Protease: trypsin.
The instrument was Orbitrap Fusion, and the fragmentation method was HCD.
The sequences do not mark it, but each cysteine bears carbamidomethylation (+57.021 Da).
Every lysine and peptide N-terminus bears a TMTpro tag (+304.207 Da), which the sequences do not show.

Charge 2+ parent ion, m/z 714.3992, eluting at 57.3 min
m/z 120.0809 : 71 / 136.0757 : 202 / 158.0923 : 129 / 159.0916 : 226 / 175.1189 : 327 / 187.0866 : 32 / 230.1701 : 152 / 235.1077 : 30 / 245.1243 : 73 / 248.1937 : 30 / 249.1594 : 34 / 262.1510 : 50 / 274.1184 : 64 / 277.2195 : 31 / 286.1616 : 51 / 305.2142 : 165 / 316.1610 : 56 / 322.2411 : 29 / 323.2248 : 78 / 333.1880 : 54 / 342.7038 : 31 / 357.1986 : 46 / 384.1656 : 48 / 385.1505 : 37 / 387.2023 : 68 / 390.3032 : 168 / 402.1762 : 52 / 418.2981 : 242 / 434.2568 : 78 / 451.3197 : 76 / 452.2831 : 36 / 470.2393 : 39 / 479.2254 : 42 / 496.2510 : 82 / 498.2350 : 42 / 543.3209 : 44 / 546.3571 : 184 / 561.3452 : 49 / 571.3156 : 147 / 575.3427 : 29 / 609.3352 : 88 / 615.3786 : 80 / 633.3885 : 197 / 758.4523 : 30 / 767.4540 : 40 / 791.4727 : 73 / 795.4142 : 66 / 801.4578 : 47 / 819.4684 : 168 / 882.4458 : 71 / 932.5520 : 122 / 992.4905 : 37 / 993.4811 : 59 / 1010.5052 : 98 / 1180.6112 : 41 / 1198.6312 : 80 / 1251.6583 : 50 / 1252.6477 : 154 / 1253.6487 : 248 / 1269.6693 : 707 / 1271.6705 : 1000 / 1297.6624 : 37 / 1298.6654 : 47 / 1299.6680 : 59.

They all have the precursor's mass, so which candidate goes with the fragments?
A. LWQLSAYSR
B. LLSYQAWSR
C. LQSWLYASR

Answer: C
Matched ions (b and y): 6 for A, 4 for B and 13 for C.

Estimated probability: 0.99
Explained peaks: 136.0757 = Imm-Y; 158.0923 = y1-NH3; 159.0916 = Imm-W; 175.1189 = y1; 235.1077 = int YA; 245.1243 = y2-NH3; 262.1510 = y2; 274.1184 = int SW; 305.2142 = tag ion; 316.1610 = y3-NH3; 333.1880 = y3; 384.1656 = int QSW-H2O; 387.2023 = int SWL; 390.3032 = a1; 402.1762 = int QSW; 418.2981 = b1; 479.2254 = y4-NH3; 496.2510 = y4; 546.3571 = b2; 609.3352 = y5; 615.3786 = b3-H2O; 633.3885 = b3; 791.4727 = a4; 795.4142 = y6; 801.4578 = b4-H2O; 819.4684 = b4; 882.4458 = y7; 932.5520 = b5; 992.4905 = y8-H2O; 993.4811 = y8-NH3; 1010.5052 = y8